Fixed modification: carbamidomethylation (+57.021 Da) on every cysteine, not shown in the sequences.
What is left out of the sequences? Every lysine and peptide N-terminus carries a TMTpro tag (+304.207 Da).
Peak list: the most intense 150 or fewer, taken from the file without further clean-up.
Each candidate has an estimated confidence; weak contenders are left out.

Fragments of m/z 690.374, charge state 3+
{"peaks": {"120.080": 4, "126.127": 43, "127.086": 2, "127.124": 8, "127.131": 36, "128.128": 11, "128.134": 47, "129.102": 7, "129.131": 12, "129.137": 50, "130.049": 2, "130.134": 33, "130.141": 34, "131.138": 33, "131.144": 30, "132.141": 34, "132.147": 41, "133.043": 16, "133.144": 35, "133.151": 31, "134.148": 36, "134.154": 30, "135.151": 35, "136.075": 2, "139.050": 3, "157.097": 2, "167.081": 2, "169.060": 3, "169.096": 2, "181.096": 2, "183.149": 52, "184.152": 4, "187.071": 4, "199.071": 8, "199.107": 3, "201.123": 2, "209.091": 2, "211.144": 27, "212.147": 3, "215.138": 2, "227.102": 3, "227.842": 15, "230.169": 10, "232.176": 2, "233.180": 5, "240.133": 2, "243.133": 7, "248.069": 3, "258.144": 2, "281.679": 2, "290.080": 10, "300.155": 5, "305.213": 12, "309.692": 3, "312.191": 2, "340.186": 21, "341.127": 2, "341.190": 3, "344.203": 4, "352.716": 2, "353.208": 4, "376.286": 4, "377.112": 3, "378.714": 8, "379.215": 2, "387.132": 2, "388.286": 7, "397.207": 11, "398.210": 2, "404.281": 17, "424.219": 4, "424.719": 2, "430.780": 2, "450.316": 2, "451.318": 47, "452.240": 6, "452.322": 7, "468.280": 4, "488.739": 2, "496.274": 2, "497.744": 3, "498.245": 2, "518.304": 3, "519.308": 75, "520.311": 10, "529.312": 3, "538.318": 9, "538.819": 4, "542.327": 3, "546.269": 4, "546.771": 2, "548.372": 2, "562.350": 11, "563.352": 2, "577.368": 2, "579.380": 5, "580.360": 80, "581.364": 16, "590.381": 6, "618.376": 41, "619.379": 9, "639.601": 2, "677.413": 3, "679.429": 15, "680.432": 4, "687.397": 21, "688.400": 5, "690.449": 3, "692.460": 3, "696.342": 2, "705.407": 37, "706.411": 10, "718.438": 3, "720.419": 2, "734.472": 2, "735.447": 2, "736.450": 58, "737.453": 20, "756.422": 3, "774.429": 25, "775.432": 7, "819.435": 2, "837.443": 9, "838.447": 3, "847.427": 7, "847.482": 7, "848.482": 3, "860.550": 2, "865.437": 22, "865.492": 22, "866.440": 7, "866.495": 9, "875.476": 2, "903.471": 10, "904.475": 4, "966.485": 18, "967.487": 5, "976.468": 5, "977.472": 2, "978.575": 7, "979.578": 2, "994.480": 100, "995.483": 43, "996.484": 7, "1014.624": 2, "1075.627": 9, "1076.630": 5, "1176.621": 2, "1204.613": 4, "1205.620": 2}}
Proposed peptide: VDVSCEPLEGVEK (0.99)
Chemical formula: C77[13C]14H151N17[15N]4O30S
Monoisotopic mass: 2068.1008 Da
Cleavages seen: 12 of 12
Protein's organism: Homo sapiens
Neutral mass: 2068.100 Da
Order taken from the database: none
Assignments:
451.318: y1
580.360: y2
679.429: y3
736.450: y4
865.492: y5
978.575: y6
1075.627: y7
538.318: y7 2+
404.281: b1
519.308: b2
618.376: b3
705.407: b4
865.437: b5
994.480: b6
1204.613: b8
562.350: y2-H2O
281.679: y2-H2O 2+
718.438: y4-H2O
847.482: y5-H2O
529.312: y7-H2O 2+
687.397: b4-H2O
847.427: b5-H2O
976.468: b6-H2O
376.286: a1
590.381: a3
677.413: a4
837.443: a5
966.485: a6
1176.621: a8
129.102: int GV-CO
157.097: int GV
169.060: int EG-H2O
183.149: int PL-CO
187.071: int EG
199.107: int EP-CO
209.091: int EP-H2O
211.144: int PL
215.138: int LE-CO
227.102: int EP
243.133: int LE
248.069: int SC
290.080: int CE
300.155: int LEG
340.186: int EPL
377.112: int SCE
387.132: int CEP
397.207: int PLEG
496.274: int PLEGV
133.043: Imm-C(cam)
305.213: cleaved tag
126.127: tag reporter
127.124: tag reporter
127.131: tag reporter
128.128: tag reporter
128.134: tag reporter
129.131: tag reporter
129.137: tag reporter
130.134: tag reporter
130.141: tag reporter
131.138: tag reporter
131.144: tag reporter
132.141: tag reporter
132.147: tag reporter
133.144: tag reporter
133.151: tag reporter
134.148: tag reporter
134.154: tag reporter
135.151: tag reporter
184.152: int PL-CO 13C
212.147: int PL 13C
341.190: int EPL 13C
398.210: int PLEG 13C
452.322: y1 13C
520.311: b2 13C
538.819: y7 2+ 13C
563.352: y2-H2O 13C
581.364: y2 13C
619.379: b3 13C
680.432: y3 13C
688.400: b4-H2O 13C
706.411: b4 13C
737.453: y4 13C
838.447: a5 13C
848.482: y5-H2O 13C
866.440: b5 13C
866.495: y5 13C
967.487: a6 13C
977.472: b6-H2O 13C
979.578: y6 13C
995.483: b6 13C
996.484: b6 13C2
1076.630: y7 13C
1205.620: b8 13C

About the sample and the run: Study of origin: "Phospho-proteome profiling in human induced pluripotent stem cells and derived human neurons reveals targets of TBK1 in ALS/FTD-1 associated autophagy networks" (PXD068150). Organism of origin: Homo sapiens. The sample: method: TMTpro 18-plex, Orbitrap HCD MS2. Enzyme used for proteolysis: trypsin. MS/MS fragmentation: HCD.